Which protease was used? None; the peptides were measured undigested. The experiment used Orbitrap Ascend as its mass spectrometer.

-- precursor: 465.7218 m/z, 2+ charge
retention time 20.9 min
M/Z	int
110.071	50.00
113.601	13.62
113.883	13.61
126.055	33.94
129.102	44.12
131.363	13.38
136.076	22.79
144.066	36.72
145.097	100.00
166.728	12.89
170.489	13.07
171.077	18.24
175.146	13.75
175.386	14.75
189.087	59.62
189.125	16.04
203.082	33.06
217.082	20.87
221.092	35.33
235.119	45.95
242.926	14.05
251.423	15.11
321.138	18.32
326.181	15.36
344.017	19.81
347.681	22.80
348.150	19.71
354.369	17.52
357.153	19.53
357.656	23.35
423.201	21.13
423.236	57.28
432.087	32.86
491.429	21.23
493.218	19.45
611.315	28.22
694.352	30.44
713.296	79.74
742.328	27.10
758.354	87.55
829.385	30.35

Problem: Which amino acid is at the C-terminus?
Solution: A, alanine.

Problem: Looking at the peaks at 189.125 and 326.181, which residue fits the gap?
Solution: With a residue mass of 137.059, histidine (H) matches the gap of 137.056.

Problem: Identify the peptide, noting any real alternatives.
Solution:
* TAM[Oxidation]STPHVA | 99%

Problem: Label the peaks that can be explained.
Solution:
| m/z | ion |
|---|---|
| 110.07 | H immonium |
| 145.10 | a2 |
| 189.13 | y2 |
| 326.18 | y3 |
| 423.20 | int STPH |
| 423.24 | y4 |
| 611.32 | y6 |
| 694.35 | y7-CH4SO |
| 742.33 | b7 |
| 758.35 | y7 |
| 829.39 | y8 |

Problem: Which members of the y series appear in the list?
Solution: y2, y3, y4, y6, y7 and y8.

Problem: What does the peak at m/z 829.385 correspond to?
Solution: m/z 829.385 is y8: the last 8 residues (AMSTPHVA), charge 1+.

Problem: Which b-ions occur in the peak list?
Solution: b7.